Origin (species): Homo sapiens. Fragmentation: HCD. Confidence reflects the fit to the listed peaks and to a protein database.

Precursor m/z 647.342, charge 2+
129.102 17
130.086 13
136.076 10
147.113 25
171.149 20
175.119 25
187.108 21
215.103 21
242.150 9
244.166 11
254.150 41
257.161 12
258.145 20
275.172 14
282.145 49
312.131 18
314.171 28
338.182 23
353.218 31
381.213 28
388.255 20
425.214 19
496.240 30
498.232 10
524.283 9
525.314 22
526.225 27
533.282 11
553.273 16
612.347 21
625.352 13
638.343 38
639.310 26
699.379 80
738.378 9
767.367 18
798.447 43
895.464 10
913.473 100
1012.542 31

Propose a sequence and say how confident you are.
1) (-17.03)-QAVVDVSSHLQK [0.99]

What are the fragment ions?
y1-H2O 129.102, y1-NH3 130.086, y1 147.113, internal-VS 187.108, internal-VD 215.103, internal-LQ 242.150, a3 254.150, y2-H2O 257.161, y2-NH3 258.145, y2 275.172, b3 282.145, internal-SSH 312.131, internal-VVD 314.171, internal-SHL 338.182, a4 353.218, b4 381.213, y3 388.255, internal-SSHL 425.214, b5 496.240, y4 525.314, y5 612.347, p-H2O++ 638.343, y6 699.379, y7 798.447, y8-H2O 895.464, y8 913.473, y9 1012.542

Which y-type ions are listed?
y1, y2, y3, y4, y5, y6, y7, y8 and y9.

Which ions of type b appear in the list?
b3, b4 and b5.

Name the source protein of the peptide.
Volume-regulated anion channel subunit LRRC8C (LRRC8C, Q8TDW0), residues 558 to 569.